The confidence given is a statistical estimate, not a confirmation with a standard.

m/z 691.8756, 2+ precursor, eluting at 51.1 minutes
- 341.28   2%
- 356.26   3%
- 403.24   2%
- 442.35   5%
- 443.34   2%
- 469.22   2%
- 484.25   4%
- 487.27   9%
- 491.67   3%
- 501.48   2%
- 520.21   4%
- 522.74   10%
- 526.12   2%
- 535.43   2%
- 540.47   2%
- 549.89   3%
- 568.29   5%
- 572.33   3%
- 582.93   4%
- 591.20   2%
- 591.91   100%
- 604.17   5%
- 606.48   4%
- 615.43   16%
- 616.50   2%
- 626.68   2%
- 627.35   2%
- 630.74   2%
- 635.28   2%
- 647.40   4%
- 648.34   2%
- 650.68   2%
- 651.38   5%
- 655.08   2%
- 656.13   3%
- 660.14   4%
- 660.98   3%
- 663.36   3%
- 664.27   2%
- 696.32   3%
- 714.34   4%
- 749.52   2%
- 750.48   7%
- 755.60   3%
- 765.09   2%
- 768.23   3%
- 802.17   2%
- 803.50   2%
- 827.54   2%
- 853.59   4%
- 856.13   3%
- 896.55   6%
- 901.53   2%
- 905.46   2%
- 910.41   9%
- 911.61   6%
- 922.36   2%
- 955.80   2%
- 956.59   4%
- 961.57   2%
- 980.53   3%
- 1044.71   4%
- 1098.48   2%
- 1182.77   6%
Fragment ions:
m/z 487.27: y4
m/z 615.43: y5 +K
m/z 714.34: y6 +V
m/z 827.54: y7 +L
m/z 956.59: y8 +E
m/z 1182.77: y10 +PE
m/z 591.91: y10^2
m/z 896.55: b8
m/z 469.22: y4-H2O
m/z 651.38: b6-H2O
m/z 750.48: b7-H2O
m/z 616.50: y5 iso1
Hits:
1) TVPEELVKPEEL: 99%
Mods: none; Formula: C62H103N13O22; Matched intensity: 51%; Bond coverage: 6 of 11; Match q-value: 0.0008; Organism: Homo sapiens; Specificity: one end was not made by the enzyme; Order not shown by the fragments: T1-V2, P3-E4, P9-L12

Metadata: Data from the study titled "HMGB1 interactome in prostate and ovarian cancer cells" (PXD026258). The sample is from Homo sapiens. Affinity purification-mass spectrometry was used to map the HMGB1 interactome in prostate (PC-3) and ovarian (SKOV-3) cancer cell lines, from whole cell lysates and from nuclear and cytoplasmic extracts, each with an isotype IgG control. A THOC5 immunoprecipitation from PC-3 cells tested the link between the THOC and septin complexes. Sample details: material: cancer cells. The proteins had been digested by trypsin. MS/MS on LTQ Orbitrap Velos, fragmentation by CID. Fragment m/z values are accurate only to about 0.5.